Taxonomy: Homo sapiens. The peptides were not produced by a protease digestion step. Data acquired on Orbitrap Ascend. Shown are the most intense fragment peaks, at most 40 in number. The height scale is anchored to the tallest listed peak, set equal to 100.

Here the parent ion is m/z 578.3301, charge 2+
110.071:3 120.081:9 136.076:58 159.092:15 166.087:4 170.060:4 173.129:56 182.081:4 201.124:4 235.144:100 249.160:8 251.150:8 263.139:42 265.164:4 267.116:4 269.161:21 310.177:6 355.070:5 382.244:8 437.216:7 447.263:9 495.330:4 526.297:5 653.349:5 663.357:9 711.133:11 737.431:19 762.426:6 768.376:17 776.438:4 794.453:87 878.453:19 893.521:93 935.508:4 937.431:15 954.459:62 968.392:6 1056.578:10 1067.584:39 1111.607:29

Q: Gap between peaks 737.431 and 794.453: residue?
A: gap=57.022; residue=glycine (G); residue mass=57.021

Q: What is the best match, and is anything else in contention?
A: VYVGGGQIIHL
Probability: 0.99

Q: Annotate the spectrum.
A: 110.071 is imm(H), 136.076 is imm(Y), 235.144 is a2, 251.150 is y2-H2O, 263.139 is b2, 269.161 is y2, 382.244 is y3, 447.263 is y9^2+, 495.330 is y4, 737.431 is y7, 794.453 is y8, 893.521 is y9, 1056.578 is y10

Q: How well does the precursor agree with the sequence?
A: The computed m/z is 578.3297; the error is therefore +0.7 ppm.